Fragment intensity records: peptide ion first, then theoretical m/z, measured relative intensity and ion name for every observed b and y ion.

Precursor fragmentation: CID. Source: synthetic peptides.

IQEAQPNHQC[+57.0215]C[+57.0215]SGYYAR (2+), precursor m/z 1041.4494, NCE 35
371.193 <1> [b3] 409.219 <3> [y3] 442.230 <3> [b4] 459.725 <2> [b8++] 570.288 <5> [b5] 572.283 <2> [y4]
629.304 <7> [y5] 651.261 <4> [y10++] 716.336 <7> [y6] 756.809 <25> [y12++] 856.357 <18> [y14++] 876.367 <7> [y7]
918.443 <10> [b8] 920.878 <15> [y15++] 984.907 <2> [y16++] 1036.397 <3> [y8] 1164.456 <23> [y9] 1206.532 <3> [b10]
1301.515 <18> [y10] 1366.563 <2> [b11] 1415.558 <6> [y11] 1453.595 <4> [b12] 1510.616 <1> [b13] 1512.611 <100> [y12]
1640.669 <2> [y13] 1673.679 <3> [b14] 1711.706 <2> [y14] 1836.743 <2> [b15] 1907.780 <4> [b16]

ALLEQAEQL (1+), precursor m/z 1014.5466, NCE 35
427.255 <4> [b4] 555.314 <14> [b5] 588.299 <9> [y5] 626.351 <33> [b6] 717.341 <6> [y6] 755.393 <61> [b7]
830.425 <9> [y7] 883.452 <100> [b8]

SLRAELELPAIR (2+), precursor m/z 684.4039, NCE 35
201.123 <2> [b2] 288.203 <3> [y2] 357.224 <12> [b3] 359.240 <1> [y3] 400.219 <2> [b7++] 428.262 <3> [b4]
456.293 <32> [y4] 505.287 <7> [b9++] 540.806 <7> [b10++] 557.304 <29> [b5] 569.377 <100> [y5] 584.346 <8> [y10++]
597.348 <1> [b11++] 640.888 <3> [y11++] 670.388 <9> [b6] 698.420 <16> [y6] 799.431 <83> [b7] 811.504 <48> [y7]
912.515 <47> [b8] 940.546 <18> [y8] 1011.583 <43> [y9] 1080.605 <19> [b10] 1167.684 <6> [y10] 1193.689 <30> [b11]

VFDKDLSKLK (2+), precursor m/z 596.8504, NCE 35
247.144 <10> [b2] 260.197 <14> [y2] 352.221 <4> [y6++] 359.692 <4> [b6++] 362.171 <12> [b3] 388.292 <6> [y3]
416.269 <12> [y7++] 467.256 <4> [b8++] 473.782 <43> [y8++] 475.324 <16> [y4] 490.266 <6> [b4] 523.798 <14> [b9++]
547.316 <59> [y9++] 588.408 <100> [y5] 605.293 <14> [b5] 703.435 <43> [y6] 718.377 <12> [b6] 805.409 <10> [b7]
831.530 <27> [y7] 933.504 <16> [b8] 946.557 <47> [y8] 1046.588 <35> [b9]

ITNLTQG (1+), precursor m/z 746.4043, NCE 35
305.146 <8> [y3] 329.182 <16> [b3] 418.230 <5> [y4] 442.266 <34> [b4] 532.273 <11> [y5] 543.314 <53> [b5]
633.320 <3> [y6] 671.372 <100> [b6]